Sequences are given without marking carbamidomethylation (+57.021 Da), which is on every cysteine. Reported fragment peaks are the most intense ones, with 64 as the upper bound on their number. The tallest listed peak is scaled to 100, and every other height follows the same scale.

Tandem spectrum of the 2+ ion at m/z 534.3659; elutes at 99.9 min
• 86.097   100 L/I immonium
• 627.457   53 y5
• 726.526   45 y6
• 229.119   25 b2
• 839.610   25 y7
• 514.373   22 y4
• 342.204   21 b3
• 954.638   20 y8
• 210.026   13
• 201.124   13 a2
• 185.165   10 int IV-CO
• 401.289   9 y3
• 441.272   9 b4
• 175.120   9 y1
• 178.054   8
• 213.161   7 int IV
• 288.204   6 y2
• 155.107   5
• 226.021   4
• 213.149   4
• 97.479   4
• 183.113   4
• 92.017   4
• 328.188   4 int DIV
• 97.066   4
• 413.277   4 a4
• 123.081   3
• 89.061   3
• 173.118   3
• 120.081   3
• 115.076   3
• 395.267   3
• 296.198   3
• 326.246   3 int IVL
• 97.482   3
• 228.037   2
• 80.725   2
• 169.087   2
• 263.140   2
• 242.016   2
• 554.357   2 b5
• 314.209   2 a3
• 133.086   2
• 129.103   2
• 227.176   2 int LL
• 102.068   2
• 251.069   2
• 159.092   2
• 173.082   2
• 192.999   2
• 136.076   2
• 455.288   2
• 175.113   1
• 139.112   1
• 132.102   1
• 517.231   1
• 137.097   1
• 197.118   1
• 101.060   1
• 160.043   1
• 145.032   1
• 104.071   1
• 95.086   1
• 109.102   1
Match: IDIVLLLLR
Assignment confidence: high
Formula: C51H94N12O12
Theoretical neutral mass: 1066.7114 Da
Mass error: +5.5 ppm
Matched intensity: 77%
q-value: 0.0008
Neutral mass: 1066.717 Da

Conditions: Protease used: trypsin. How were the spectra acquired? On Q Exactive, using HCD.